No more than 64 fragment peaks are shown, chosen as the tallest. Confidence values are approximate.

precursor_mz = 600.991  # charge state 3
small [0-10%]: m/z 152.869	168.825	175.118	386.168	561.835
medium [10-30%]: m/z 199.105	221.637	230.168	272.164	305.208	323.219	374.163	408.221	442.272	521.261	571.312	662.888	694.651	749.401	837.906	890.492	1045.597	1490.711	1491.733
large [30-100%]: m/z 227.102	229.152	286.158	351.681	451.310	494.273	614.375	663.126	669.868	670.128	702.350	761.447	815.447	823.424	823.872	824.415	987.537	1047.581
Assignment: (tmtpro)-HEMLREELRQR
Assignment confidence: secure, 99%
Other contenders: none in contention
Molecular formula: C69[13C]7H130N24[15N]2O22S; Bond coverage: 5 of 10; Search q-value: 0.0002; Order taken from the database: R5-Q10
Labelled peaks: 175.118 y_1, 221.637 b_1^2, 286.158 b_2^2, 351.681 b_3^2, 408.221 b_4^2, 442.272 b_1, 571.312 b_2, 702.350 b_3, 815.447 b_4

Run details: Species listed for the study: Homo sapiens and Bos taurus. The sample: strain: Expi293; material: cell line tryptic peptides; treatment: Tris quench. Proteins were digested with trypsin. Fragmentation was carried out by HCD, with Orbitrap Ascend as the instrument.